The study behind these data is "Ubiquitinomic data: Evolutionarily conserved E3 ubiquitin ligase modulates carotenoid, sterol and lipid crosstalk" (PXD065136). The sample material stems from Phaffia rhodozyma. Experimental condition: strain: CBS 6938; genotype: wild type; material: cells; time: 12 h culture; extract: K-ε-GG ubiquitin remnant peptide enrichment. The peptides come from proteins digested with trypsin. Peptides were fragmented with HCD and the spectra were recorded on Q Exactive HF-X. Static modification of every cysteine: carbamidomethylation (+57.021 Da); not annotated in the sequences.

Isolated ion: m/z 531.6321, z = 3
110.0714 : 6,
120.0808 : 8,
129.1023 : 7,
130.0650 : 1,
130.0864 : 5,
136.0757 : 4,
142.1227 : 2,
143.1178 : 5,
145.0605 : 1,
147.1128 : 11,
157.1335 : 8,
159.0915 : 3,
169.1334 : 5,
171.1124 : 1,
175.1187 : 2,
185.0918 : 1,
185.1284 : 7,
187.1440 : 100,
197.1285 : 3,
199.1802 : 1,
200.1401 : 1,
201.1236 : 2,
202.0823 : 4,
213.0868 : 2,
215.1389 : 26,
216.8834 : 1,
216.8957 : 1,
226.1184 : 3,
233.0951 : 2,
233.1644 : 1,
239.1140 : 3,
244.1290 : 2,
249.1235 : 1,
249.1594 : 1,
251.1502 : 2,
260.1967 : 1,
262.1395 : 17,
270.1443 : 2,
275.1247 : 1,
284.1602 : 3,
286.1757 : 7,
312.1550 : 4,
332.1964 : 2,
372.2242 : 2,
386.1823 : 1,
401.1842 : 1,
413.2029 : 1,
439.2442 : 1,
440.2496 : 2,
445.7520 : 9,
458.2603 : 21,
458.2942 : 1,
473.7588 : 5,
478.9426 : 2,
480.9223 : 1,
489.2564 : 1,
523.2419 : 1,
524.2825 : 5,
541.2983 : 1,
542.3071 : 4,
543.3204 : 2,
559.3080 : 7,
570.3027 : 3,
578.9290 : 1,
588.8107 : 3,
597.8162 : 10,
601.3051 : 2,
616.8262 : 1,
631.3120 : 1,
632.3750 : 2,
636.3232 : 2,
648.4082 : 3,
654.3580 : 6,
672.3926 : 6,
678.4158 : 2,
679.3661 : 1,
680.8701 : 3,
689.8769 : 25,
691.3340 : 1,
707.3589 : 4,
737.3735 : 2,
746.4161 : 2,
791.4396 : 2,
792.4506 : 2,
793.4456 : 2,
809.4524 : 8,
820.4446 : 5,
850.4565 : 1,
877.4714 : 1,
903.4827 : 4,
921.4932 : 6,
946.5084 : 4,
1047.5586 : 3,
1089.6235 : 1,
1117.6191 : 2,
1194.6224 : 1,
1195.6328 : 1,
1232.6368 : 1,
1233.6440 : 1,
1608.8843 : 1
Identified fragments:
110.0714	immonium H
120.0808	immonium F
129.1023	y1-H2O
130.0864	y1-NH3
147.1128	y1
157.1335	int. LA-CO
185.1284	int. LA
187.1440	a2
197.1285	b2-H2O
215.1389	b2
239.1140	int. TH
244.1290	y2-H2O
249.1235	int. FT
251.1502	int. HL
262.1395	y2
275.1247	int. HH
286.1757	b3
312.1550	int. PVD
332.1964	int. ALF
386.1823	int. FTH
413.2029	int. TPVD
440.2496	y4-H2O
458.2603	y4
473.7588	y8++
489.2564	int. THHL
523.2419	int. FTHH
524.2825	y9++
541.2983	y5-H2O
559.3080	y5
588.8107	y10-H2O++
597.8162	y10++
654.3580	y11++
672.3926	y6
680.8701	y12-H2O++
689.8769	y12++
746.4161	y13++
791.4396	y7-H2O
809.4524	y7
903.4827	b8-H2O
921.4932	b8
946.5084	y8
1047.5586	y9
1117.6191	b10-H2O
1194.6224	y10
1195.6328	y10 13C
First choice: TLALFTHHLTPVDK - 99%
Mods: none
Theoretical neutral mass: 1591.8722 Da
Backbone bonds with an ion: 12 of 13
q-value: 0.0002
Protein: phosphatidylinositol-3,4,5-trisphosphate 3-phosphatase (A0A0F7SSR7)
Location: 421-434
Observed mass: 1591.874 Da
Order not shown by the fragments: P11-V12